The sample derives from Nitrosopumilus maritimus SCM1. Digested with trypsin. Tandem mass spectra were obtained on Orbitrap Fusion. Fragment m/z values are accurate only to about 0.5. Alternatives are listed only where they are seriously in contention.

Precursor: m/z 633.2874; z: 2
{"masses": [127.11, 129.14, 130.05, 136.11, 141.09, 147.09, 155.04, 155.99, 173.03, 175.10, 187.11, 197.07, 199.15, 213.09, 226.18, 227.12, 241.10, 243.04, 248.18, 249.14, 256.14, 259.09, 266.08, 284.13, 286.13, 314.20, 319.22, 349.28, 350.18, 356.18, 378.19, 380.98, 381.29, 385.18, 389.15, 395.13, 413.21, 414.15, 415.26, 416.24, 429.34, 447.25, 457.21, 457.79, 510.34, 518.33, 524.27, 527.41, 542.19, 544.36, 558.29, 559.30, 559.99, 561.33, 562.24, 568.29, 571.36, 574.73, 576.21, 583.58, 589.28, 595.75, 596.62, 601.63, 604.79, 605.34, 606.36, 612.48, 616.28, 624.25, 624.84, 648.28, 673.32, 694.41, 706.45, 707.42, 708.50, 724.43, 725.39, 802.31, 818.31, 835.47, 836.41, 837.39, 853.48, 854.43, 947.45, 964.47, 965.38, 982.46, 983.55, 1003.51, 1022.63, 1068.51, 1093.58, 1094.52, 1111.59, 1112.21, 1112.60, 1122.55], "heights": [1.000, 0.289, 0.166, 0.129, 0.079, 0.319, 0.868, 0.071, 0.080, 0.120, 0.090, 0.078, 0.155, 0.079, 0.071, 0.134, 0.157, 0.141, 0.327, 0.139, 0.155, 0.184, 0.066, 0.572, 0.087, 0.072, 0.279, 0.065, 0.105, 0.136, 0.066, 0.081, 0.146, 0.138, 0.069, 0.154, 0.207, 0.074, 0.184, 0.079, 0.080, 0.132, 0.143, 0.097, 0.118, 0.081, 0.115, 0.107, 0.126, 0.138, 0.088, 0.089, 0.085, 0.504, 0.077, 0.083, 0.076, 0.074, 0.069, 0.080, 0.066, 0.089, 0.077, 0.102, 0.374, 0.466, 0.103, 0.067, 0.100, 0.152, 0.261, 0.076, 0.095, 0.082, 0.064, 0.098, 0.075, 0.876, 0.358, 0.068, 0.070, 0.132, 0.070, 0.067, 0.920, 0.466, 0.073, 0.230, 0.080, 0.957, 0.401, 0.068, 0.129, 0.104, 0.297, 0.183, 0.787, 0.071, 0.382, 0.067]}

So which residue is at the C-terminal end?
K, lysine.

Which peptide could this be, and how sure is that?
GPEEEYNQATK - secure, 99%

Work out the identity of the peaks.
y1: 147.09
y2: 248.18
y3: 319.22
y4: 447.25
y5: 561.33
y6: 724.43
y7: 853.48
y8: 982.46
y9: 1111.59
y10(2+): 604.79
b2: 155.04
b3: 284.13
b4: 413.21
b5: 542.19
b8: 947.45
y1-H2O: 129.14
y6-H2O: 706.45
y8-H2O: 964.47
b3-H2O: 266.08
b4-H2O: 395.13
b5-H2O: 524.27
b7-NH3: 802.31
a2: 127.11
a3: 256.14
a4: 385.18
p-H2O(2+): 624.25
immonium Y: 136.11
b4 13C: 414.15
y5 13C: 562.24
y6 13C: 725.39
y7 13C: 854.43
y8 13C: 983.55

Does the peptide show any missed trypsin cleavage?
Missed sites: 0.

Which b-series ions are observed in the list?
b2, b3, b4, b5 and b8.

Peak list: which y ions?
y1, y2, y3, y4, y5, y6, y7, y8, y9 and y10.

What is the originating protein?
NADPH-dependent FMN reductase (Nmar_1737, A9A2V6), residues 49 to 59.